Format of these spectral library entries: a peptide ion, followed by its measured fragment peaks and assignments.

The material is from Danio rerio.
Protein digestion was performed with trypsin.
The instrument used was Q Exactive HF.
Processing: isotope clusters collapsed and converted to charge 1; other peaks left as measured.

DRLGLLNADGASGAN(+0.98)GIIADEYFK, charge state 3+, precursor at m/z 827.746
173.06	2	int. DG
173.13	2	?
175.12	5	?
183.15	5	?
186.09	4	int. NA
187.07	2	int. AD
199.18	3	?
201.12	2	?
211.14	3	?
212.14	2	?
216.10	5	int. GAS
228.14	3	int. LN
244.09	6	int. ADG
255.11	3	b2-NH3
258.14	3	?
272.13	2	b2
276.14	3	?
286.14	6	int. N(+0.98)GI
294.18	8	y2
301.11	3	int. NAD
325.19	3	?
331.13	2	int. DGAS
387.13	4	?
388.14	4	?
414.20	3	?
437.24	3	?
457.24	11	y3
458.17	6	?
555.33	10	b5
568.28	4	y4-H2O
571.26	14	?
586.29	13	y4
603.31	3	?
668.41	17	b6
701.31	17	y5
718.32	6	?
727.45	6	?
735.35	3	?
741.69	5	?
772.35	46	y6
780.33	6	?
782.46	19	b7
824.37	3	?
845.35	3	?
846.38	17	?
853.49	16	b8
862.37	4	?
885.44	83	y7
893.42	13	?
947.94	3	?
948.42	2	?
955.40	4	?
956.43	10	?
956.94	9	?
958.45	3	?
968.52	19	b9
969.55	7	?
971.44	7	?
973.41	20	?
998.52	18	y8
1000.51	4	?
1008.51	4	b10-NH3
1012.47	5	?
1014.47	5	?
1023.49	2	?
1025.54	34	b10
1053.49	3	?
1055.54	22	y9
1068.59	7	?
1086.49	8	?
1096.57	32	b11
1098.56	3	?
1110.05	14	?
1152.55	6	y10-H2O
1160.55	3	?
1165.59	11	b12-H2O
1170.57	73	y10
1183.61	13	b12
1203.57	4	?
1222.61	6	b13-H2O
1223.59	3	b13-NH3
1238.57	3	?
1240.61	5	?
1240.62	10	b13
1241.61	21	y11
1280.60	3	y12-H2O
1283.65	4	?
1298.63	26	y12
1311.66	15	b14
1367.65	3	y13-H2O
1385.66	18	y13
1483.73	7	b16
1484.70	5	?
1726.79	3	?
1782.85	20	?
1913.87	9	?
2024.97	16	b21
2122.02	57	?
2202.04	8	?
2219.07	100	?
Reliability: almost certain